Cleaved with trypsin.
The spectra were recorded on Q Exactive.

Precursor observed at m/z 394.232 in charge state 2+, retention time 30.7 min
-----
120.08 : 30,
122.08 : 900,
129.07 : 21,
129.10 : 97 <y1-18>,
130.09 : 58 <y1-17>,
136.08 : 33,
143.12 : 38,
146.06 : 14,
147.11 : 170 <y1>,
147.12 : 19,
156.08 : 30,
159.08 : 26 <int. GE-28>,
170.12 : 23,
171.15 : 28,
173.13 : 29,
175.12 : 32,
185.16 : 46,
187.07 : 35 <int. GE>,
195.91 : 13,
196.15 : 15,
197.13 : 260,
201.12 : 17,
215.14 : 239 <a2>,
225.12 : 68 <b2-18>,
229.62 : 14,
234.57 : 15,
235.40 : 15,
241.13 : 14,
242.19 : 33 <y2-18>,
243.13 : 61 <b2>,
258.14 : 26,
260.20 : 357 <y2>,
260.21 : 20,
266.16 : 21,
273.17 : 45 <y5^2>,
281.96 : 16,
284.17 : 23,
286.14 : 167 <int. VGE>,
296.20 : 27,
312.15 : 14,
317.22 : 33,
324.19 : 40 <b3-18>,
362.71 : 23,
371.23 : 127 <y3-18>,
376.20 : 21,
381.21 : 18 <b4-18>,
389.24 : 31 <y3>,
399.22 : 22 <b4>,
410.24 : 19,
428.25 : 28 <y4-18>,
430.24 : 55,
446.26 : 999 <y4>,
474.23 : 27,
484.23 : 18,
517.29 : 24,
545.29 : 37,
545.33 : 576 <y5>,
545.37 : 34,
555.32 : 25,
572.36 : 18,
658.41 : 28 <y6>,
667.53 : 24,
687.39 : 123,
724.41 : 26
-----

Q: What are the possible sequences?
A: ELVGEIK (98%)

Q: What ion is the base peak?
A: At m/z 446.26: y4, corresponding to the last 4 residues (GEIK), charge 1+.

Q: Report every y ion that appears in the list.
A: y1, y2, y3, y4, y5 and y6.